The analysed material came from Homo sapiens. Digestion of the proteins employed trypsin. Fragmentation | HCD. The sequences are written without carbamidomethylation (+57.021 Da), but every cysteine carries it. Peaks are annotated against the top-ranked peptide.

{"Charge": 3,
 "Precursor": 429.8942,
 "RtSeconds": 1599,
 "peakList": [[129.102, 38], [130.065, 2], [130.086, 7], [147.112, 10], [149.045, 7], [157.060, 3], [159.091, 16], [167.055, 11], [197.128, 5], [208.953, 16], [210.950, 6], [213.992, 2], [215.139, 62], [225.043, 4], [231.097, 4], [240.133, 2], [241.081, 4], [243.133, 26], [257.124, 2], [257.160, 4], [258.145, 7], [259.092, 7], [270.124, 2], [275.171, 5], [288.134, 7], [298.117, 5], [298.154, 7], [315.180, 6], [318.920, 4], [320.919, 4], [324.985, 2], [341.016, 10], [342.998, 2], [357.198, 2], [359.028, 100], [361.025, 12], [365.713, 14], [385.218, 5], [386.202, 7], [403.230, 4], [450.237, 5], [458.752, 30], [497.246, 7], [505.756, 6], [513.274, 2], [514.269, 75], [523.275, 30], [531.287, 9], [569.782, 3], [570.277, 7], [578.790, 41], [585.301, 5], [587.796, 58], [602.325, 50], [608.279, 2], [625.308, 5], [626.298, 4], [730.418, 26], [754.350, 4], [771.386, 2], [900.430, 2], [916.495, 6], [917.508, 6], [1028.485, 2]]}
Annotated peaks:
mz,ion
147.112,y1 +K
275.171,y2 +Q
403.230,y3 +Q
531.287,y4 +Q
602.325,y5 +A
730.418,y6 +K
365.713,y6 2+
916.495,y7 +W
458.752,y7 2+
523.275,y8 2+ +E
587.796,y9 2+ +E
243.133,b2 +LE
129.102,y1-H2O
130.086,y1-NH3
257.160,y2-H2O
258.145,y2-NH3
385.218,y3-H2O
386.202,y3-NH3
513.274,y4-H2O
585.301,y5-NH3
357.198,y6-NH3 2+
450.237,y7-NH3 2+
578.790,y9-H2O 2+
215.139,a2
231.097,int. EE-CO
241.081,int. EE-H2O
257.124,int. QQ
259.092,int. EE
315.180,int. WK
159.091,imm. W
Putative IDs:
#1 LEEWKAQQQK, 0.99
PTMs: none
Calculated monoisotopic mass: 1286.6619 Da
Mass error: -0.9 ppm
Source protein: Signal transducer and activator of transcription 2 (STAT2, P52630)
Location: 235-244
Taxon: Homo sapiens
Neutral mass: 1286.661 Da
Stretches of unproven order: none